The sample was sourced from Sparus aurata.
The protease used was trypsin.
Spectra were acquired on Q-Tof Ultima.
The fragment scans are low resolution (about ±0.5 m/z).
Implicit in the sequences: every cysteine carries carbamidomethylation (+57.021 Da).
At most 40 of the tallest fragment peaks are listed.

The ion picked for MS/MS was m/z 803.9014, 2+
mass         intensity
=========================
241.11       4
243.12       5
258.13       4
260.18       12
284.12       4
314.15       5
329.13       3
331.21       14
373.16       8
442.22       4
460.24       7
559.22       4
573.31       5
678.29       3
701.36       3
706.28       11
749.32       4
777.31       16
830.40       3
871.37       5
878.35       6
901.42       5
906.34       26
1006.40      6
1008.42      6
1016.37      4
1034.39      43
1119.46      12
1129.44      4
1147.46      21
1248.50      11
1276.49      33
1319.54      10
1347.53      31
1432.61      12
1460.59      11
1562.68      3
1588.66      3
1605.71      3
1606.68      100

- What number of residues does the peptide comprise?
  Number of residues: 13.

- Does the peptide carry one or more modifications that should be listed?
  Nope.

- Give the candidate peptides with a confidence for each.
  TRDWFAEQLEALK - 0.99

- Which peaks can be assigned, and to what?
  b2-NH3: 241.11
y2-NH3: 243.12
b2: 258.13
y2: 260.18
y3-NH3: 314.15
y3: 331.21
b3: 373.16
y4: 460.24
b4: 559.22
y5: 573.31
a5: 678.29
y6: 701.36
b5: 706.28
a6: 749.32
b6: 777.31
y7: 830.40
a7: 878.35
y8: 901.42
b7: 906.34
a8: 1006.40
b8-H2O: 1016.37
b8: 1034.39
a9: 1119.46
b9-H2O: 1129.44
b9: 1147.46
a10: 1248.50
b10: 1276.49
a11: 1319.54
b11: 1347.53
a12: 1432.61
b12: 1460.59

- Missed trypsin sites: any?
  Missed after R2; count 1.

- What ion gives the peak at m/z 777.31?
  Peak m/z 777.31 -> b6: the first 6 residues (TRDWFA), charge 1+.

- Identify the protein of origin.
  Apolipoprotein C-I (A0A2R2UL18), residues 47 to 59; the same sequence is also encoded elsewhere (other genes: 1).

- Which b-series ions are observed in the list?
  b2, b3, b4, b5, b6, b7, b8, b9, b10, b11 and b12.